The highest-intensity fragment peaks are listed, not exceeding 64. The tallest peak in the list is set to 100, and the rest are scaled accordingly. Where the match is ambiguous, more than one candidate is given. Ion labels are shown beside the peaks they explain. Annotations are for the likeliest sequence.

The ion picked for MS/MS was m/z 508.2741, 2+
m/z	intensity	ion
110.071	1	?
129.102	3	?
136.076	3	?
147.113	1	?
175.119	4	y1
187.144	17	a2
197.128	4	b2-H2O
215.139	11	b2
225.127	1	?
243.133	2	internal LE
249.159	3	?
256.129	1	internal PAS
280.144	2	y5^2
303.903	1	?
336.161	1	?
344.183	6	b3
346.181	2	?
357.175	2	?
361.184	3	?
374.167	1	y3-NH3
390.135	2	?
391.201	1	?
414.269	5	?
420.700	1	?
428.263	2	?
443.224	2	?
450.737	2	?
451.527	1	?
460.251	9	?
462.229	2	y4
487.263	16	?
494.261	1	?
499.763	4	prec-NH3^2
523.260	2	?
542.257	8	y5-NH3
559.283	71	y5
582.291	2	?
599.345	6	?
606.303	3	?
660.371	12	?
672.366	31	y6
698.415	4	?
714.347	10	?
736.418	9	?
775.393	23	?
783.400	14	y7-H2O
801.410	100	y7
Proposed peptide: TLELPASER (0.99)
Error: -0.9 ppm
Bonds covered: 5 of 8
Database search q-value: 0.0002
Residues whose order the peaks leave open: T1-L2, A6-E8

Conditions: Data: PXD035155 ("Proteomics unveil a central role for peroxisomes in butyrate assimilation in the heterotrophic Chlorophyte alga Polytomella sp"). The sample was prepared from Polytomella sp. SAG 198.80. Conditions of this sample: strain: SAG 198.80; material: cells; medium: HBP medium with butyrate (1 gC/L); time: exponential growth phase. The proteins underwent trypsin digestion. Data were collected on Q Exactive HF.